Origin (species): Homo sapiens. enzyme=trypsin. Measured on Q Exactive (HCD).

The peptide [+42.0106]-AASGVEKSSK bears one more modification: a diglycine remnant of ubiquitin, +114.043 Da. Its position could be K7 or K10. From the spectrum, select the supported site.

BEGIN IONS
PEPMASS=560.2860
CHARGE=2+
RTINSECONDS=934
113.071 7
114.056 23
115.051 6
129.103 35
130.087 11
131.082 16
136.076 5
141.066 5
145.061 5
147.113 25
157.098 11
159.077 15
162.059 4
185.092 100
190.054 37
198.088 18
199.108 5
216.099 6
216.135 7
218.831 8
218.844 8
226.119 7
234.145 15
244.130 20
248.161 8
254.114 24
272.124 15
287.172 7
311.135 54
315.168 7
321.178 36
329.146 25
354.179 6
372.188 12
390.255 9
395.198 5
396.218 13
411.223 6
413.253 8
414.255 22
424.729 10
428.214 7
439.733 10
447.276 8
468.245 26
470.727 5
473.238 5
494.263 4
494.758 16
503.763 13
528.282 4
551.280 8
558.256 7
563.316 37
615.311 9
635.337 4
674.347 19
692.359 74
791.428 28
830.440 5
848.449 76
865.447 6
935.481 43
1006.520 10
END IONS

The site is K7, and the peptide is written [+42.0106]-AASGVEK[+114.0429]SSK. Localization to K7 is in line with y1 at 147.113, y2 at 234.145 and y3 at 321.178; localization to K10 is not.

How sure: 0.99
Peak assignments: 185.09 b2 | 848.45 y7 | 692.36 y5 | 311.14 b4-H2O | 935.48 y8 | 563.32 y4 | 321.18 y3 | 129.10 y1-H2O | 791.43 y6 | 468.25 y8++ | 147.11 y1 | 329.15 b4 | 254.11 b3-H2O | 114.06 b1 | 244.13 a3 | 674.35 y5-H2O | 198.09 int ASG-H2O | 131.08 int AS-CO | 494.76 y9-H2O++ | 159.08 int AS | 272.12 b3 | 234.15 y2 | 503.76 y9++ | 396.22 y6++ | 372.19 int EK[+114.0429] | 157.10 a2 | 130.09 y1-NH3 | 1006.52 y9 | 424.73 y7++ | 551.28 precursor-H2O++ | 216.14 y2-H2O | 315.17 int ASGV | 428.21 b5 | 216.10 int ASG | 354.18 int EK[+114.0429]-H2O | 145.06 int SG | 141.07 int AS-H2O | 830.44 y7-H2O | 528.28 int GVEK[+114.0429]